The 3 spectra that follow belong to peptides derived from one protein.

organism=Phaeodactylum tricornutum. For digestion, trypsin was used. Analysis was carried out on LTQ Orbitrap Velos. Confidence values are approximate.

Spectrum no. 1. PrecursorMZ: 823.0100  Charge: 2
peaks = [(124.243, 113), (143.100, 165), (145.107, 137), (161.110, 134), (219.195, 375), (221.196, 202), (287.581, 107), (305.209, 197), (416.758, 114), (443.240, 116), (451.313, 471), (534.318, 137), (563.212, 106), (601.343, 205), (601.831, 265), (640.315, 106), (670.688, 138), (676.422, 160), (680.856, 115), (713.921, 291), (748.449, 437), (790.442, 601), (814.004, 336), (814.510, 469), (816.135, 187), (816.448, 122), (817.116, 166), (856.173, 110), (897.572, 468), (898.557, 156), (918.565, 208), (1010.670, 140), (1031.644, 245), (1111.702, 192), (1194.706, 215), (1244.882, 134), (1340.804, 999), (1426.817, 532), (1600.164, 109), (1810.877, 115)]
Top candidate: (+304.21)-SAATIGLLYK(+304.21) (confidence 99%)
What each peak is: 451.313 [y1] | 534.318 [b3] | 748.449 [b5] | 814.004 [p-H2O^2] | 814.510 [p-NH3^2] | 897.572 [y5] | 918.565 [b7] | 1010.670 [y6] | 1031.644 [b8] | 1111.702 [y7] | 1194.706 [b9]

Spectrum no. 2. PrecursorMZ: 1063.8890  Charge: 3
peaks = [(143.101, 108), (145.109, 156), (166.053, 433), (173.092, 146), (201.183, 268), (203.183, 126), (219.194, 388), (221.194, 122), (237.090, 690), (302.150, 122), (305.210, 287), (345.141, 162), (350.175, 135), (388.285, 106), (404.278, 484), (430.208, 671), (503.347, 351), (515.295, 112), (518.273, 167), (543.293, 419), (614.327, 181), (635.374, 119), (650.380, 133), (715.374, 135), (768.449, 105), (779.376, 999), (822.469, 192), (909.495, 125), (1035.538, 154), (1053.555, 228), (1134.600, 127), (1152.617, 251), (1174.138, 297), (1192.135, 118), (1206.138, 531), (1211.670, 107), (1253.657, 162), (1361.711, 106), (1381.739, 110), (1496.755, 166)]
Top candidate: (+304.21)-VVM(+15.99)TASGSVTGADFSTFK(+304.21)PGFQIAM(+15.99) (confidence 99%)
What each peak is: 166.053 [y1] | 173.092 [y2-CH4SO] | 237.090 [y2] | 302.150 [int(PGF)] | 305.210 [tag ion] | 345.141 [int(TGAD)] | 350.175 [y3] | 404.278 [b1] | 430.208 [int(PGFQ)] | 503.347 [b2] | 543.293 [int(PGFQI)] | 614.327 [int(PGFQIA)] | 650.380 [b3] | 715.374 [y7-CH4SO] | 768.449 [int(STFK(+304.21))] | 779.376 [y7] | 822.469 [b5] | 909.495 [b6] | 1035.538 [b8-H2O] | 1053.555 [b8] | 1134.600 [b9-H2O] | 1152.617 [b9] | 1206.138 [b18^2] | 1211.670 [y8] | 1253.657 [b10] | 1381.739 [b12] | 1496.755 [b13]

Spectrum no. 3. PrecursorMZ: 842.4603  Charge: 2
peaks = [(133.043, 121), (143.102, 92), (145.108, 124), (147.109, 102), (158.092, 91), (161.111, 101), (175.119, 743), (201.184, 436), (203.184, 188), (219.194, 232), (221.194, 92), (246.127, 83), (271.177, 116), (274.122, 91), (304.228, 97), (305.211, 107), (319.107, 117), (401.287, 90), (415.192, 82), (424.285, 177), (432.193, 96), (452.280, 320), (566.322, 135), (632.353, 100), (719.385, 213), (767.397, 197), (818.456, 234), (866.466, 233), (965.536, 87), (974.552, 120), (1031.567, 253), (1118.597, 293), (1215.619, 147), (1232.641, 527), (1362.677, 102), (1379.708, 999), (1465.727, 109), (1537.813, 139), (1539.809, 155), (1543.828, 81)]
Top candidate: (+304.21)-FNSGGVVSAC(+57.02)LIR (confidence 99%)
What each peak is: 133.043 [C(cam) immonium] | 158.092 [y1-NH3] | 175.119 [y1] | 246.127 [int(C(+57.02)L-CO)] | 271.177 [y2-NH3] | 274.122 [int(C(+57.02)L)] | 305.211 [tag ion] | 319.107 [int(SAC(+57.02))] | 401.287 [y3] | 424.285 [a1] | 432.193 [int(SAC(+57.02)L)] | 452.280 [b1] | 566.322 [b2] | 632.353 [y5] | 719.385 [y6] | 767.397 [b5] | 818.456 [y7] | 866.466 [b6] | 965.536 [b7] | 974.552 [y9] | 1031.567 [y10] | 1118.597 [y11] | 1215.619 [y12-NH3] | 1232.641 [y12]

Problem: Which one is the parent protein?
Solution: Uncharacterized protein (PHATRDRAFT_50236, B7GDE6).

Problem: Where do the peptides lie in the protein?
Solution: SAATIGLLYK (174-183), FNSGGVVSACLIR (222-234), VVMTASGSVTGADFSTFKPGFQIAM (240-264).

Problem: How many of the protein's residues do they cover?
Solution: 48/264 residues (18%).